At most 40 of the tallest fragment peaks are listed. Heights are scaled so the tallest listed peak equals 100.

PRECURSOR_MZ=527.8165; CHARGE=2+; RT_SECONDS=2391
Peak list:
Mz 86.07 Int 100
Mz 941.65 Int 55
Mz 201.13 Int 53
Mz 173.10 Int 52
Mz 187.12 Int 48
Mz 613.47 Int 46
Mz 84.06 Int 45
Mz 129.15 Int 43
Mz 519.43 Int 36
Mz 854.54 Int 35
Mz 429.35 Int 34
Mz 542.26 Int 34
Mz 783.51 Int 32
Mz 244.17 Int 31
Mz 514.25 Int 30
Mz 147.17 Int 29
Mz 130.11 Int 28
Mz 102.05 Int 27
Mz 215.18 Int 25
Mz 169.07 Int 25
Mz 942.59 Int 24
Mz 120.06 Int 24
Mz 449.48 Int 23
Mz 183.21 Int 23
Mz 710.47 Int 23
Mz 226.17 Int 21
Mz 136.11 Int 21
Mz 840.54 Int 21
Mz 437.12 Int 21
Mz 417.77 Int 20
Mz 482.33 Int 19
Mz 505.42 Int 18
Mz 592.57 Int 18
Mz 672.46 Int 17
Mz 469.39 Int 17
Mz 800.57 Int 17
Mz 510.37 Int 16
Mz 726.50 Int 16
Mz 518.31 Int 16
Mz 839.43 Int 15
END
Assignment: ISAGLALGQPK
Estimated probability: 99%
Modified residues: none
Formula: C47H83N13O14
Calculated monoisotopic mass: 1053.6182 Da
Intensity explained: 44%
Backbone bonds with an ion: 8 of 10
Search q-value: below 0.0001
From protein: Uncharacterized protein (TGME49_272155, S8GJ81)
Organism: Toxoplasma gondii
Precursor neutral mass: 1053.618 Da
Peak assignments: 129.15: y1-H2O | 147.17: y1 | 173.10: a2 | 183.21: b2-H2O | 201.13: b2 | 226.17: y2-H2O | 244.17: y2 or a3 | 429.35: y4 | 542.26: y5 | 613.47: y6 | 726.50: y7 | 783.51: y8 | 854.54: y9 | 941.65: y10 | 942.59: y10 M+1

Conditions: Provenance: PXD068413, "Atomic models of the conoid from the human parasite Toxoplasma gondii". Sample species: Toxoplasma gondii. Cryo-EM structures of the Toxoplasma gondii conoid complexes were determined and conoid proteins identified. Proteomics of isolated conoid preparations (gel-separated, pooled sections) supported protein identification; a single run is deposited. The proteins were cleaved with trypsin. Tandem mass spectra were obtained on Orbitrap Eclipse. Low-resolution MS/MS; allow 0.5 m/z on fragment masses.